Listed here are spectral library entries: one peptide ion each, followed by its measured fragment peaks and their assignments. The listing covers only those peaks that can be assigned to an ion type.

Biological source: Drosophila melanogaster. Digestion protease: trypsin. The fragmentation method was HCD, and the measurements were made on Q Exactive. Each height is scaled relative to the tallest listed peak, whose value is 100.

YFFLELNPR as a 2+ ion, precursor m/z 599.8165
102.055/14.5 <imm(E)>
120.081/99.6 <imm(F)>
136.076/100.0 <imm(Y)>
175.119/14.7 <y1>
255.146/17.5 <y2-NH3>
272.171/14.2 <y2>
283.144/63.6 <a2>
311.139/23.9 <b2>
369.188/6.1 <y3-NH3>
499.299/17.5 <y4>
628.342/27.8 <y5>
741.427/31.1 <y6>
888.494/48.5 <y7>
Assignment confidence: confident, 99%